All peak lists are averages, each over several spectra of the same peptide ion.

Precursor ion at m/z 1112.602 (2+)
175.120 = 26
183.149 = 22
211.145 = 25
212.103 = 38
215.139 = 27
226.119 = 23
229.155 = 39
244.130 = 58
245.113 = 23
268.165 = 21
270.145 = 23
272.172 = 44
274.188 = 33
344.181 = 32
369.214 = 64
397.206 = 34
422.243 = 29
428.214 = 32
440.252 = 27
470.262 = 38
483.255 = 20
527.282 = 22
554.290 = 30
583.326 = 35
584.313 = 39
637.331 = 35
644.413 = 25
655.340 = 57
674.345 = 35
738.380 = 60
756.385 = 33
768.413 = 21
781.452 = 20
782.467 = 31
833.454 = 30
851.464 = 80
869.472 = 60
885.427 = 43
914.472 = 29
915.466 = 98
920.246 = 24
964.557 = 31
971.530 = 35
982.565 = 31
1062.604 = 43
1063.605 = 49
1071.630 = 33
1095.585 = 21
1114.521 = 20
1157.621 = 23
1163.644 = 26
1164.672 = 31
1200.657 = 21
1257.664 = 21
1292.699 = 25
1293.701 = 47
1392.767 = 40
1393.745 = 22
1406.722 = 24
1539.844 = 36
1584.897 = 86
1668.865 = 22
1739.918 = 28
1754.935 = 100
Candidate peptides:
1. SLSVVAEFVETPQQQALLHK (about even, 60%)
Ions assigned:
1062.60  y9
1163.64  y10 +T
1292.70  y11 +E
833.45  b8
270.15  b3-H2O
369.21  b4-H2O
914.47  b9-H2O
1063.61  y9 13C

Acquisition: Taxon: Escherichia coli. Fragmentation was done with HCD.